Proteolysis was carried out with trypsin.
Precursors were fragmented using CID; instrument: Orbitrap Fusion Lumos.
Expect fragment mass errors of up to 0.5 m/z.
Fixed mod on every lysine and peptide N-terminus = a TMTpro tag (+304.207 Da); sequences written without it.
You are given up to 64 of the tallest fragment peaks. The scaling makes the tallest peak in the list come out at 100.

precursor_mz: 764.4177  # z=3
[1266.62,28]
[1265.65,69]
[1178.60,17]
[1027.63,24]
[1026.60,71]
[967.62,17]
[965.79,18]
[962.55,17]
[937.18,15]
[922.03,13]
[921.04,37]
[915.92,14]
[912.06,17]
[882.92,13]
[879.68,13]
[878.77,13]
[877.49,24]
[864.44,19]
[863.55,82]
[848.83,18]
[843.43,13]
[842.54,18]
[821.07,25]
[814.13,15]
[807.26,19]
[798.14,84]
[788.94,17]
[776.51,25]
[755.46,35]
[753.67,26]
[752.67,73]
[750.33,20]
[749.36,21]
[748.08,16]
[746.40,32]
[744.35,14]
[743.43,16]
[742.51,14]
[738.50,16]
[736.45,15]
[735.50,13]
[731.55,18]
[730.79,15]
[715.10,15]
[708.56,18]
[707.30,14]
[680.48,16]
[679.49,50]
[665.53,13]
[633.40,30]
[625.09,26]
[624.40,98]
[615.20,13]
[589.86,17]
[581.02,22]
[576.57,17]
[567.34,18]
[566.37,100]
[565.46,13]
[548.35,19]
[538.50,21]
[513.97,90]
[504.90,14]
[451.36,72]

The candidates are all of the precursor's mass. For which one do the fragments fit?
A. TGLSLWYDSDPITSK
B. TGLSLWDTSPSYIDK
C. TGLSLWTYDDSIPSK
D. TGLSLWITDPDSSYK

Answer: B
For the b and y ions, the match counts are 7 for A, 12 for B, 8 for C and 6 for D.

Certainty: secure
Assigned peaks: y1 451.36 | y2 566.37 | y3 679.49 | y4 842.54 | y6 1026.60 | y6++ 513.97 | y9++ 665.53 | b5 776.51 | b6 962.55 | b8 1178.60 | b8++ 589.86 | b9 1265.65 | b9++ 633.40 | b13++ 863.55 | b14++ 921.04 | b8-H2O++ 581.02 | b9-H2O++ 624.40 | b12-H2O++ 798.14 | b14-H2O++ 912.06 | y2 M+1 567.34 | y3 M+1 680.48 | y6 M+1 1027.63 | b9 M+1 1266.62